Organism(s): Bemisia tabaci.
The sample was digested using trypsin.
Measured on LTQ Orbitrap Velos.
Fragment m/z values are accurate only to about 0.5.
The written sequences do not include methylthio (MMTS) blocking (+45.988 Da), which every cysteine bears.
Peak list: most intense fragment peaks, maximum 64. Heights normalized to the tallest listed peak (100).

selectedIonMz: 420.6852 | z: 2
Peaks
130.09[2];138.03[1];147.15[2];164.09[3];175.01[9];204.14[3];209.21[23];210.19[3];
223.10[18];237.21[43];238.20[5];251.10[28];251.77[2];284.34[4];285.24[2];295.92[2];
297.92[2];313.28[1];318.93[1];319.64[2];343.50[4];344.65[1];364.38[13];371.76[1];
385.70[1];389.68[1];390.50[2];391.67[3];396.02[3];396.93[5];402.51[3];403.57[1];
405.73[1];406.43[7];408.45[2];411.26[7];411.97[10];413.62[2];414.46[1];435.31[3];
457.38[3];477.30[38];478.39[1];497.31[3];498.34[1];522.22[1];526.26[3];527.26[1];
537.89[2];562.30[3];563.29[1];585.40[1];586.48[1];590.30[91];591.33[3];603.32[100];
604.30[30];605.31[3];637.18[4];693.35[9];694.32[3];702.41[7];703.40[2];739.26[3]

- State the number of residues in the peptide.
  Number of residues: 8.

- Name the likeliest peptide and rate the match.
  TCIASDGK, near certain

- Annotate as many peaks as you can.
  590.30: y6; 477.30: y5; 251.10: b2; 223.10: a2; 364.38: b3; 411.97: precursor-H2O^2; 637.18: b6; 435.31: b4; 591.33: y6 M+1; 739.26: y7; 204.14: y2; 147.15: y1; 478.39: y5 M+1

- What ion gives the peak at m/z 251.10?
  The signal at m/z 251.10 corresponds to b2, namely the first 2 residues (TC), charge 1+.

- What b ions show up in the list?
  b2, b3, b4 and b6.